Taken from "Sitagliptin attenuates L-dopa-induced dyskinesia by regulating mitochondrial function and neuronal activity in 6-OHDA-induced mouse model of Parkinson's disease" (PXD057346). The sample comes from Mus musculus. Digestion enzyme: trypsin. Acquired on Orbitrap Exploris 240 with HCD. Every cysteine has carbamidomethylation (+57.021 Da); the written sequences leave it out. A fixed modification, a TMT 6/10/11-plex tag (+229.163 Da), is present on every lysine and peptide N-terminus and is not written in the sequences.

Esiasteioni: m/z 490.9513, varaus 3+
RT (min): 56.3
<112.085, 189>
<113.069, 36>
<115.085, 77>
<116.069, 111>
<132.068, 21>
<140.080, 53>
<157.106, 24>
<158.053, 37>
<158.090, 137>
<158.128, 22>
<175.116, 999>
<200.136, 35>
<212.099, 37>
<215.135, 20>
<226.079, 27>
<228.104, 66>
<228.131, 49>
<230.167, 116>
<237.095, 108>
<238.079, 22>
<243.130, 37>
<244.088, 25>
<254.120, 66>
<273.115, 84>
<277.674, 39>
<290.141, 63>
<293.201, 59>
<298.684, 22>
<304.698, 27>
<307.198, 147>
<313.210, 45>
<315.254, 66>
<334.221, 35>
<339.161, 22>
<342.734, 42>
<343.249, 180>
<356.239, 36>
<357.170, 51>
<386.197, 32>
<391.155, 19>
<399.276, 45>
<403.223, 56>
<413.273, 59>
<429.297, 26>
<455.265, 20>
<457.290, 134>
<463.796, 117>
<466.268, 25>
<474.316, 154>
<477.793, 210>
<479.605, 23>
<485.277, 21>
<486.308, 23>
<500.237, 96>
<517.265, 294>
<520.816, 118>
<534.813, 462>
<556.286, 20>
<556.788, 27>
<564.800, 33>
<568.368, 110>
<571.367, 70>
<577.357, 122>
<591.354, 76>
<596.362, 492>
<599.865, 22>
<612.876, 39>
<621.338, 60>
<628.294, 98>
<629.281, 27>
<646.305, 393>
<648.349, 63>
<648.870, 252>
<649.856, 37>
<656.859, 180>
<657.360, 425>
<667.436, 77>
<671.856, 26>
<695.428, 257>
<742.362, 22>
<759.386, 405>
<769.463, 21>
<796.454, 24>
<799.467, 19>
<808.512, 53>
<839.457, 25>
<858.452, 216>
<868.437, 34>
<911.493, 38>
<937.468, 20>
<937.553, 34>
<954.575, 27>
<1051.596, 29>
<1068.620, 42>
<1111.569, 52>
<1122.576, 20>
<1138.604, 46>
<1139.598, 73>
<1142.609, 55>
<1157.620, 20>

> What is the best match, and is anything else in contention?
#1 LNRVLENLDR | secure

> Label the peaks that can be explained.
175.116 y1, 290.141 y2, 403.223 y3, 517.265 y4, 646.305 y5, 759.386 y6, 858.452 y7, 564.800 y9++, 343.249 b1, 457.290 b2, 307.198 b3++, 413.273 b5++, 954.575 b6, 477.793 b6++, 1068.620 b7, 534.813 b7++, 591.354 b8++, 648.870 b9++, 157.106 y1-H2O, 158.090 y1-NH3, 273.115 y2-NH3, 386.197 y3-NH3, 500.237 y4-NH3, 628.294 y5-H2O, 629.281 y5-NH3, 742.362 y6-NH3, 1111.569 y9-NH3, 556.286 y9-NH3++, 596.362 b3-NH3, 298.684 b3-NH3++, 695.428 b4-NH3, 808.512 b5-NH3, 937.553 b6-NH3, 1051.596 b7-NH3, 315.254 a1, 429.297 a2, 485.277 p-NH3+++, 200.136 NL-CO internal, 215.135 LE-CO internal, 226.079 EN-H2O internal, 228.131 NL internal, 243.130 LE internal, 244.088 EN internal, 339.161 LEN-H2O internal, 357.170 LEN internal, 112.085 imm R-NH3, 230.167 intact tag, 556.788 y9-NH3++ M+1

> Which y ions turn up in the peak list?
y1, y2, y3, y4, y5, y6, y7 and y9.

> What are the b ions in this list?
b1, b2, b3, b5, b6, b7, b8 and b9.

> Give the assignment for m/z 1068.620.
m/z 1068.620 is assigned as b7, that is, the first 7 residues (LNRVLEN), charge 1+.